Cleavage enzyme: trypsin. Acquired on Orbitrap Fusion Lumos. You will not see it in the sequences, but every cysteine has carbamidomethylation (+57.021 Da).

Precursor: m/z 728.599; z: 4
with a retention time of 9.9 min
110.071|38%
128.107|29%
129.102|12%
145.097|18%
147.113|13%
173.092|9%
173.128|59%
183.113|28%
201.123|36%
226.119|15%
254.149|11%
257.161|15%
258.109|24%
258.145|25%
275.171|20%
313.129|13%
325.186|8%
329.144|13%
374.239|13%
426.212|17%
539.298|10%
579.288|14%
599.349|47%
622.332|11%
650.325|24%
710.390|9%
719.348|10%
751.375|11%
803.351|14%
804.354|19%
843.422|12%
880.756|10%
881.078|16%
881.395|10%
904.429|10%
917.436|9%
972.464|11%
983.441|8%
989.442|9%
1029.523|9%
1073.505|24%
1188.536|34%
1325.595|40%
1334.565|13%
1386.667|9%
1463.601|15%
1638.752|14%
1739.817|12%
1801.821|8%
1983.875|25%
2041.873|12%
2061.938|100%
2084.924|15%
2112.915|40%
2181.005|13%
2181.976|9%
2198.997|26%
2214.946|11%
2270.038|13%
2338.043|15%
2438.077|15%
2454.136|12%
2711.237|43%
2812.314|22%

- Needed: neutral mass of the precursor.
  Applying (m/z − 1.00728) × 4 yields 2910.367 Da.

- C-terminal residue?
  Lysine, K.

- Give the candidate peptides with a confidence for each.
  VTAGEALAHPYFESLHDTEDEPQVQK (0.99)

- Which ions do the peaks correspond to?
  2061.938 [y17] | 173.128 [a2] | 599.349 [y5] | 2711.237 [y24] | 1325.595 [y11] | 110.071 [imm. H] | 201.123 [b2] | 1188.536 [y10] | 183.113 [b2-H2O] | 2198.997 [y18] | 258.145 [y2-NH3] | 1073.505 [y9] | 258.109 [int. AGE] | 2812.314 [y25] | 275.171 [y2] | 145.097 [int. TA-CO] | 257.161 [y2-H2O] | 226.119 [int. PQ] | 374.239 [y3] | 329.144 [int. AGEA] | 2181.005 [y18-H2O] | 147.113 [y1] | 2270.038 [y19] | 2454.136 [y21] | 129.102 [y1-H2O] | 843.422 [y7] | 254.149 [b3-H2O] | 972.464 [y8] | 904.429 [y24^3] | 2181.976 [y18-NH3] | 710.390 [y6-H2O] | 1386.667 [b13] | 173.092 [int. TA] | 325.186 [int. PQV] | 1801.821 [y15]

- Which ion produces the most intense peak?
  You are looking at y17 at m/z 2061.938, which corresponds to the last 17 residues (PYFESLHDTEDEPQVQK), charge 1+.

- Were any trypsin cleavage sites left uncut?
  No.

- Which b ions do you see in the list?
  b2 and b13.